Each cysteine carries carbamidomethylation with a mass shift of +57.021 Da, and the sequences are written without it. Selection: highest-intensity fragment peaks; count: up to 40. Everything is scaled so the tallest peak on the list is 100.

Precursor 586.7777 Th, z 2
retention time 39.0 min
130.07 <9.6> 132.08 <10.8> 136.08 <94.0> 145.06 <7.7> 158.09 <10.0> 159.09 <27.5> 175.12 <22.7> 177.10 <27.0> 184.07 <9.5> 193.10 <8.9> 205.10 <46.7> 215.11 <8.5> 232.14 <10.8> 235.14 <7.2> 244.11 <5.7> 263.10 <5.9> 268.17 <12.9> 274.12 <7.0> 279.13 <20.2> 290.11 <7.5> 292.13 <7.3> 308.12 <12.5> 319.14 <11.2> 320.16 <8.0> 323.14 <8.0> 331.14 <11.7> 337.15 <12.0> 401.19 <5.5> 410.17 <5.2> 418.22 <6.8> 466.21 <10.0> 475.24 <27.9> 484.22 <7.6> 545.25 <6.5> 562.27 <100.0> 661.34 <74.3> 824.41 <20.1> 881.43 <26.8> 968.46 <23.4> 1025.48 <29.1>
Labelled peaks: 175.12 -> y1+, 232.14 -> y2+, 418.22 -> y3+, 475.24 -> y4+, 562.27 -> y5+, 661.34 -> y6+, 824.41 -> y7+, 881.43 -> y8+, 968.46 -> y9+, 1025.48 -> y10+, 205.10 -> b2+, 292.13 -> b3+, 158.09 -> y1-NH3+, 215.11 -> y2-NH3+, 401.19 -> y3-NH3+, 545.25 -> y5-NH3+, 274.12 -> b3-H2O+, 331.14 -> b4-H2O+, 177.10 -> a2+, 145.06 -> internal GS, 244.11 -> internal GW, 290.11 -> internal SGY-H2O, 308.12 -> internal SGY, 320.16 -> internal GYV, 136.08 -> immonium Y, 159.09 -> immonium W
Plausible peptides: {"FGSGYVSGWGR": "99%"}
Mods: none
Formula: C54H73N15O15
Precursor error: -0.2 ppm
Matched intensity: 82%
Bonds covered: 10 of 10
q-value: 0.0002
From protein: Coagulation factor IX (F9, F6RFT9)
Residues: 344-354
Precursor neutral mass: 1171.541 Da

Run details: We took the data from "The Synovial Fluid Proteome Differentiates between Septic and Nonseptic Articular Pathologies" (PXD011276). Sample organism: Equus caballus. Sample conditions: material: synovial fluid; health: osteoarthritis; extract: ProteoMiner low-abundance protein enrichment, on-bead tryptic digest. The protease here was trypsin. Acquisition was done on Q Exactive.